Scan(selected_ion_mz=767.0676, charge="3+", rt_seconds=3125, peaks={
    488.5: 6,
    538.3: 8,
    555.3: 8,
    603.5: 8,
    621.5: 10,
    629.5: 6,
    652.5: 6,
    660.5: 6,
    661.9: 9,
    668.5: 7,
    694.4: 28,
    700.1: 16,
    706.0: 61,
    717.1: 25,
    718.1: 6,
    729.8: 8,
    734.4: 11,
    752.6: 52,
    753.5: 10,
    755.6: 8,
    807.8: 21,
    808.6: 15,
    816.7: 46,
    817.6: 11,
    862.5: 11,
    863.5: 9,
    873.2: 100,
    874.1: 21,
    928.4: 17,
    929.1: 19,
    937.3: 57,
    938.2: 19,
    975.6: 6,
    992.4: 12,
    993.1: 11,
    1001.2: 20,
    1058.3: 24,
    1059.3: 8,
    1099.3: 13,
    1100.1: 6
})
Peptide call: LANQQLQANIDDLKSDVATNK
Conf.: 99%
Modifications: none
Molecular formula: C96H163N29O36
Theoretical neutral mass: 2298.1816 Da
Explained intensity: 61%
Backbone bonds with an ion: 11 of 20
Measured neutral mass: 2298.181 Da
Order taken from the database: L1-A2, N9-I10, S15-K21
Assignments: 488.5 (y9++), 538.3 (b5-NH3), 555.3 (b5), 603.5 (y11++), 629.5 (y6-H2O), 668.5 (b6), 706.0 (y19+++), 717.1 (y13++), 734.4 (y7), 752.6 (y14++), 816.7 (y15++), 862.5 (y8), 873.2 (y16++), 937.3 (y17++), 975.6 (y9), 1001.2 (y18++), 1058.3 (y19++)

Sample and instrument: Proteins were subjected to digestion with trypsin. Spectra from LTQ Orbitrap Velos, fragmentation method CID. Fragments were measured at unit resolution, so match them within 0.5 m/z.